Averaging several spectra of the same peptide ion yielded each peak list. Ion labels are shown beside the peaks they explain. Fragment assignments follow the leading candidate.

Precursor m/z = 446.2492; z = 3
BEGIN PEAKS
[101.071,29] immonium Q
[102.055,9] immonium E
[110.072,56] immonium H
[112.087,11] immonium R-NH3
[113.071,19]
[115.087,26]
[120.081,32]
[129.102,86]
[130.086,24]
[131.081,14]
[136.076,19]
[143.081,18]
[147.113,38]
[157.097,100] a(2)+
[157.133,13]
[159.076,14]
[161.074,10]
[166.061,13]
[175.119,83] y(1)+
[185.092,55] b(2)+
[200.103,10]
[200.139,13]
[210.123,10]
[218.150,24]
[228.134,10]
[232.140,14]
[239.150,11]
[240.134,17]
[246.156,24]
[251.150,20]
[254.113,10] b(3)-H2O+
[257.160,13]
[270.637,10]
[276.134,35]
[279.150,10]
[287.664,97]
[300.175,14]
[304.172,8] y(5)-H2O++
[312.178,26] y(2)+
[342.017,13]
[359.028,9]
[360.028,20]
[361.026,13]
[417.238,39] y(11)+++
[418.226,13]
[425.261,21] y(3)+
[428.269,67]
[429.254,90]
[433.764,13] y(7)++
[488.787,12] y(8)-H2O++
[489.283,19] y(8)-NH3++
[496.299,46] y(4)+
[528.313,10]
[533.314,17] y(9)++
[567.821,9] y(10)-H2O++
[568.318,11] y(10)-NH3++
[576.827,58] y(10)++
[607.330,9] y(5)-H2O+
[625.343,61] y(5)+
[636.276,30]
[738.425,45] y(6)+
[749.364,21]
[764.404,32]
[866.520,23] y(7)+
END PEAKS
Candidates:
#1 SPSAQKLEALHR, confident, 99%
Mods: none
Matched intensity: 44%
Cleavages seen: 10 of 11
Protein match: Trifunctional NAD biosynthesis/regulator protein NadR (nadR, P27278)
Taxon: Escherichia coli

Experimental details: The sample was obtained from Escherichia coli. Fragmentation type: HCD.